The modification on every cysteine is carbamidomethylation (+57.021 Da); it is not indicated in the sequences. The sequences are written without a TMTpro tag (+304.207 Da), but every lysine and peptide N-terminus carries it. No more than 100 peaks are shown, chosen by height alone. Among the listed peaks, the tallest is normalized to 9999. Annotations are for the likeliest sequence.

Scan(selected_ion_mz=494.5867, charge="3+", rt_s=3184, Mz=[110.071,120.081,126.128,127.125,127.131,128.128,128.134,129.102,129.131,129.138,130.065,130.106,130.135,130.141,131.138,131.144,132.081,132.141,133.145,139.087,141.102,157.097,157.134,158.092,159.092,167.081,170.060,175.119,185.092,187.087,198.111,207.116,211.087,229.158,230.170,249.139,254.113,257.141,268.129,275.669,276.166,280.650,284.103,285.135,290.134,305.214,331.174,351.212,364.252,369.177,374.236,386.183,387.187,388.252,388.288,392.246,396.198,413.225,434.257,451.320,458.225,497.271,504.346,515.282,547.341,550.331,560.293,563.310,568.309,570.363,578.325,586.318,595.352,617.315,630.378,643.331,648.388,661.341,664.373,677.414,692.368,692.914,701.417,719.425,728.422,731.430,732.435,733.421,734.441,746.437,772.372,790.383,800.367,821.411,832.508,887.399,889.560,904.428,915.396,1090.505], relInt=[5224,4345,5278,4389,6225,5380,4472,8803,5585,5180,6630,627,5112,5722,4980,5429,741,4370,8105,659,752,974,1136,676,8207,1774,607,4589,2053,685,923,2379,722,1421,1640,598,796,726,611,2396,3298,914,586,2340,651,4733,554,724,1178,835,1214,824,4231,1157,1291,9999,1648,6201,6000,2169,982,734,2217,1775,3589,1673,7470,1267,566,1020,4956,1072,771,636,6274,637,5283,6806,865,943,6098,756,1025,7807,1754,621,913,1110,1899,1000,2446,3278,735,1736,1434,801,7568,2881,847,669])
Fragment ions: {"175.12": "y1", "276.17": "y2", "413.23": "y3", "207.12": "y3²⁺", "560.29": "y4", "280.65": "y4²⁺", "661.34": "y5", "331.17": "y5²⁺", "790.38": "y6", "904.43": "y7", "1090.51": "y8", "392.25": "b1", "578.33": "b2", "692.37": "b3", "821.41": "b4", "158.09": "y1-NH3", "396.20": "y3-NH3", "198.11": "y3-H2O²⁺", "643.33": "y5-H2O", "772.37": "y6-H2O", "887.40": "y7-NH3", "364.25": "a1", "550.33": "a2", "664.37": "a3", "257.14": "FH-CO internal", "285.14": "FH internal", "386.18": "TFH internal", "110.07": "H immonium", "120.08": "F immonium", "159.09": "W immonium", "305.21": "cleaved tag", "126.13": "reporter ion", "127.13": "reporter ion", "127.13": "reporter ion", "128.13": "reporter ion", "128.13": "reporter ion", "129.13": "reporter ion", "129.14": "reporter ion", "130.14": "reporter ion", "130.14": "reporter ion", "131.14": "reporter ion", "131.14": "reporter ion", "132.14": "reporter ion", "133.15": "reporter ion"}
Sequences that fit:
* SWNETFHTR (confidence 99%)
Chemical formula: C60[13C]7H97N17[15N]2O19 | Monoisotopic mass: 1480.7384 Da | Error: -0.1 ppm | Matched intensity: 61% | Bond coverage: 8 of 8 | Measured neutral mass: 1480.738 Da

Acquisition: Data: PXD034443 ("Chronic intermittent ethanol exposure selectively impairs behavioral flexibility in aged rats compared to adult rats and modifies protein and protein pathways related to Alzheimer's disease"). Sample source (organism): Rattus norvegicus. Conditions of this sample: material: hippocampus; time: young adult (8 weeks old at start); extract: phosphopeptide enrichment; tmt mix: ethanol gavage and water gavage rats; fraction: 10. The enzyme used for digestion was trypsin. MS/MS acquired on Q Exactive HF.